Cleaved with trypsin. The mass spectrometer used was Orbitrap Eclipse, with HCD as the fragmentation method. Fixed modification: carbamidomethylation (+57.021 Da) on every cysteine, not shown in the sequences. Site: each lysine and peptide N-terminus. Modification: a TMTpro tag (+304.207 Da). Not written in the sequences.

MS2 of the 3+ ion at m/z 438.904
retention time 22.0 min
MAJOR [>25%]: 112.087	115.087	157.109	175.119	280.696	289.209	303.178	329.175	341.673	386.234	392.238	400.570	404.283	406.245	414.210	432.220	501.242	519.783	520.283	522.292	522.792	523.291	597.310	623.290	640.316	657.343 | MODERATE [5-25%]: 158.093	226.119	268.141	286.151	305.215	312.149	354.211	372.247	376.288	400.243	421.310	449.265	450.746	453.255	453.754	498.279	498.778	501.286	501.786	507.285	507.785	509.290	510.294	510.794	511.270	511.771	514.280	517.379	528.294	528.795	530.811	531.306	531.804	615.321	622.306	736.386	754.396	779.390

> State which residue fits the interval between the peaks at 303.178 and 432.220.
Observed 129.042, residue mass 129.043, matched to glutamate (E).

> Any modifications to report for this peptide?
Yes, as follows: phosphorylation on S3.

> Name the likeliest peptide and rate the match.
VRS[Phospho]REQR 0.99

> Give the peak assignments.
y1 175.12, y2 303.18, y3 432.22, b1 404.28, b2²⁺ 280.70, y1-H2O 157.11, y1-NH3 158.09, y2-NH3 286.15, y3-H2O 414.21, y5-H3PO4 657.34, y5-H3PO4²⁺ 329.18, a1 376.29, p-H3PO4³⁺ 406.25, imm. R-NH3 112.09, cleaved tag 305.22

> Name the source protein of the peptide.
40S ribosomal protein S26 (PF3D7_0217800, O96258), residues 86 to 92.

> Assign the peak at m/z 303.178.
m/z 303.178: y2, the last 2 residues (QR), charge 1+.